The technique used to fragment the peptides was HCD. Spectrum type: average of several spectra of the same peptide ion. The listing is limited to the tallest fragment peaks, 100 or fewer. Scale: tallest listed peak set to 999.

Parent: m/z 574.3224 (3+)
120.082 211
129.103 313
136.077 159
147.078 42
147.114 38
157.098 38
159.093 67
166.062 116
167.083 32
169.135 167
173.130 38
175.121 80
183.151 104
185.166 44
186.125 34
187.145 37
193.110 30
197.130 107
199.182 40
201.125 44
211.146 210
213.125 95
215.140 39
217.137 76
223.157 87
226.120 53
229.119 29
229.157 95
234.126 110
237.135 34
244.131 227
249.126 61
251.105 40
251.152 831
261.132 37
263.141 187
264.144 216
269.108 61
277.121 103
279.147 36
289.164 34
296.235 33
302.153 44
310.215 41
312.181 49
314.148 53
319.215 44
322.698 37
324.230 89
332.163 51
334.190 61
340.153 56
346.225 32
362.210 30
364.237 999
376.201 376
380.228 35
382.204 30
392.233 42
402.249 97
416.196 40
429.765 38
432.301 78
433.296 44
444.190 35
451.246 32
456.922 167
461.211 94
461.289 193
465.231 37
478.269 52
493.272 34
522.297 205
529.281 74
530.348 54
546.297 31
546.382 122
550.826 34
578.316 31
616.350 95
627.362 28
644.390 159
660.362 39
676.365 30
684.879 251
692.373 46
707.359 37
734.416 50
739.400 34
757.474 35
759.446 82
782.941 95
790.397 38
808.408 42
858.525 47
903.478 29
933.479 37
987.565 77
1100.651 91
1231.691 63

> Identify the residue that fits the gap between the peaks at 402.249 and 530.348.
The gap amounts to 128.099; the matching residue is lysine (K) at residue mass 128.095.

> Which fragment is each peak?
a(1) at 129.103 | b(1) at 157.098 | y(1) at 175.121 | y(2) at 289.164 | y(5)(2+) at 322.698 | y(3) at 402.249 | y(7)(2+) at 429.765 | y(11)(3+) at 456.922 | y(13)(3+) at 522.297 | y(4) at 530.348 | y(9)(2+) at 550.826 | y(10)(2+) at 616.350 | y(5)-NH3 at 627.362 | y(5) at 644.390 | b(11)(2+) at 660.362 | y(11)-NH3(2+) at 676.365 | y(11)(2+) at 684.879 | y(6) at 757.474 | y(13)(2+) at 782.941 | y(7) at 858.525 | y(8) at 987.565 | y(9) at 1100.651 | y(10) at 1231.691

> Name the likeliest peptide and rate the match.
1) [Carbamyl]-IPVHMIETINKLNR - 99%